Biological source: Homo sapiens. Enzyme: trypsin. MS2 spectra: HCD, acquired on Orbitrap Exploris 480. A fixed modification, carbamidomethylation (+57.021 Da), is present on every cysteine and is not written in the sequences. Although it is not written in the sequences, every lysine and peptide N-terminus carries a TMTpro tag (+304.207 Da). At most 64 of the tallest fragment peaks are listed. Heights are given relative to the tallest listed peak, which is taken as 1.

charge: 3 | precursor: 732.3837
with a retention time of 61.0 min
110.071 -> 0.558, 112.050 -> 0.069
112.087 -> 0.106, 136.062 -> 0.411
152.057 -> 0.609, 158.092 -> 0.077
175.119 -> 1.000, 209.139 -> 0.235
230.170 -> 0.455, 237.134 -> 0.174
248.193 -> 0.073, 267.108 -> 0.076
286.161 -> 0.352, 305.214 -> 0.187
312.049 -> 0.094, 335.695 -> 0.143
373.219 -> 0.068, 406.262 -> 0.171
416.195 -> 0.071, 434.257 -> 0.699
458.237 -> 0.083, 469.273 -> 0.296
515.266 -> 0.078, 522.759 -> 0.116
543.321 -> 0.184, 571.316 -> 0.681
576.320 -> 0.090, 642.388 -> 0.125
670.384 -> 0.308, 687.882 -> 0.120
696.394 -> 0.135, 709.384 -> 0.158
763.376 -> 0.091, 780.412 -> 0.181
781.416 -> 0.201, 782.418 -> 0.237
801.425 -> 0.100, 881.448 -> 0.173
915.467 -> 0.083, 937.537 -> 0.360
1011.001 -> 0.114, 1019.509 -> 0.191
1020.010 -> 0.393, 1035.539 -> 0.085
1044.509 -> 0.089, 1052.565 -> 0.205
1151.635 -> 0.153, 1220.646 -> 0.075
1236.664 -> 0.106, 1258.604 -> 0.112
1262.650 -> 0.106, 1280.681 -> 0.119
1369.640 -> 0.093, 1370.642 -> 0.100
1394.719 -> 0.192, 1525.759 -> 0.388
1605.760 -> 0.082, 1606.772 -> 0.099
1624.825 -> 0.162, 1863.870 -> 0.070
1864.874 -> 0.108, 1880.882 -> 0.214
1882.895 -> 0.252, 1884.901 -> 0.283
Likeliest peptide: EHVMNEVDTNKDR, firm, 99%
Theoretical neutral mass: 2194.1298 Da | Intensity explained: 60% | Cleavages seen: 9 of 12 | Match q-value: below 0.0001 | Protein match: Nucleobindin-2 (NUCB2, P80303) | Protein positions: 299-311 | Precursor neutral mass: 2194.129 Da | Residues the ladder does not order: T9-D12
Peak annotations:
y1: 175.119
y5: 937.537
y5 2+: 469.273
y6: 1052.565
y7: 1151.635
y7 2+: 576.320
y8: 1280.681
y9: 1394.719
y10: 1525.759
y10 2+: 763.376
y11: 1624.825
y12 2+: 881.448
b1: 434.257
b2: 571.316
b2 2+: 286.161
b3: 670.384
b3 2+: 335.695
b4: 801.425
b5: 915.467
b5 2+: 458.237
b6: 1044.509
b6 2+: 522.759
b8: 1258.604
y1-NH3: 158.092
y6-NH3: 1035.539
a1: 406.262
a2: 543.321
a3: 642.388
internal HV-CO: 209.139
internal HV: 237.134
immonium H: 110.071
immonium R-NH3: 112.087
cleaved tag: 305.214